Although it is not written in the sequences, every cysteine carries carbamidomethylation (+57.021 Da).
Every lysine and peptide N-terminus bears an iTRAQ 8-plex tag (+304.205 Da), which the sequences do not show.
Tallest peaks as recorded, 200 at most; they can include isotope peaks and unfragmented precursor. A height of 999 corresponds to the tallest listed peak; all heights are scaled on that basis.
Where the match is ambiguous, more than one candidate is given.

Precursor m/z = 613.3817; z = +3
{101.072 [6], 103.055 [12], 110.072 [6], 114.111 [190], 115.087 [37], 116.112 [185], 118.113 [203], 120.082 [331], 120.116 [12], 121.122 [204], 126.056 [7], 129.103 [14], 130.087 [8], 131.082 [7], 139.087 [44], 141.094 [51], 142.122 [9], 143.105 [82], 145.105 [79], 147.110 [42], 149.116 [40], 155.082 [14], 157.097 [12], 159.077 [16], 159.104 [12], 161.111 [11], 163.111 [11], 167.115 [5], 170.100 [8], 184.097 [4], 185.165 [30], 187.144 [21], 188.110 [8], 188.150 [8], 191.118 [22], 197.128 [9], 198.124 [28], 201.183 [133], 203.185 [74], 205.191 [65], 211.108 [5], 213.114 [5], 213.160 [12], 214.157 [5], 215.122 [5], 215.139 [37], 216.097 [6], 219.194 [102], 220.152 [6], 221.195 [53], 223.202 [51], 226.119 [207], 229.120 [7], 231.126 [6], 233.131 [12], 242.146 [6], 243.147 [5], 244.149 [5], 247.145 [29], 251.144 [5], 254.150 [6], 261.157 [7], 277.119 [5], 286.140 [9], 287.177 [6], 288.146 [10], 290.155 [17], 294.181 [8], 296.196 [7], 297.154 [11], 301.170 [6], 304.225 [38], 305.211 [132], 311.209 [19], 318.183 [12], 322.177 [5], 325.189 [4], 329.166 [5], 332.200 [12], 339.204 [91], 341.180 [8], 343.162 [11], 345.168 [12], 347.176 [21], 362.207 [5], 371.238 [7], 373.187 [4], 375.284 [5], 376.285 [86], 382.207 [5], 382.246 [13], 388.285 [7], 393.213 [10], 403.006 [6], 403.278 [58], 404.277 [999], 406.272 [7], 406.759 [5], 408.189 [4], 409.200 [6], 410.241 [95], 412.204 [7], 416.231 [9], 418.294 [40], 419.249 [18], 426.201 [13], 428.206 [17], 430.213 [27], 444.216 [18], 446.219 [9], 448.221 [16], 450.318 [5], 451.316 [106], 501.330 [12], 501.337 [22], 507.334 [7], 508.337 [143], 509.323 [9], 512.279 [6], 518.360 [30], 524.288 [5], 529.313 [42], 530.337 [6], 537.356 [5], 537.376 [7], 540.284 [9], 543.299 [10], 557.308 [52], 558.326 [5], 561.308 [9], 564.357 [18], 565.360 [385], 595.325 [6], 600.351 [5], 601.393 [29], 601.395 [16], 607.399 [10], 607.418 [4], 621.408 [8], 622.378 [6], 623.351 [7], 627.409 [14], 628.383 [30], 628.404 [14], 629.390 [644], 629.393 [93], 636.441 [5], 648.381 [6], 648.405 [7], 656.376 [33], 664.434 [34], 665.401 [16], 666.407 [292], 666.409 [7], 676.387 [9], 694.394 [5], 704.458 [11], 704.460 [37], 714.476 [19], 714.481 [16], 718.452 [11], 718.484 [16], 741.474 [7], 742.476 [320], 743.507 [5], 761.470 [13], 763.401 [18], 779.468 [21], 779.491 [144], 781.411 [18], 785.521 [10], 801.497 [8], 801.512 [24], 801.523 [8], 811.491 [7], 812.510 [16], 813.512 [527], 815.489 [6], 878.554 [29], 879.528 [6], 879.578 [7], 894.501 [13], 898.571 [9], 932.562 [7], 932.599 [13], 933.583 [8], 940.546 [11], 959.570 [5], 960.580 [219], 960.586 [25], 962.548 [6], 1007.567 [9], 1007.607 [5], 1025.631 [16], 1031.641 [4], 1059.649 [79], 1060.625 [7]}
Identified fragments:
mz,ion
451.316,y1 +K
508.337,y2 +G
565.360,y3 +G
666.407,y4 +T
779.491,y5 +I
878.554,y6 +V
1025.631,y7 +F
404.277,b1 +V
501.337,b2 +P
629.393,b3 +Q
742.476,b4 +I
813.512,b5 +A
960.580,b6 +F
1059.649,b7 +V
648.405,y4-H2O
1007.607,y7-H2O
376.285,a1
601.395,a3
714.481,a4
785.521,a5
131.082,int TG-CO
159.077,int TG
185.165,int VI-CO
187.144,int IT-CO
197.128,int IT-H2O
198.124,int PQ-CO
213.160,int VI
215.139,int IT
216.097,int TGG
226.119,int PQ
247.145,int FV
318.183,int AFV
339.204,int PQI
410.241,int PQIA
557.308,int PQIAF
656.376,int PQIAFV
101.072,Q immonium
305.211,intact tag
114.111,reporter ion
116.112,reporter ion
118.113,reporter ion
120.116,reporter ion
121.122,reporter ion
ID: VPQIAFVITGGK, 0.99
Calculated mass: 1837.1287 Da
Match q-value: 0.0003
Stretches of unproven order: none

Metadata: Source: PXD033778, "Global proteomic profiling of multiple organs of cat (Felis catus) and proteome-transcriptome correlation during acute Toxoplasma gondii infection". Organism of origin: Felis catus. The sample: time: 7 days post-infection. Cleaved with trypsin. Data were collected on TripleTOF 5600.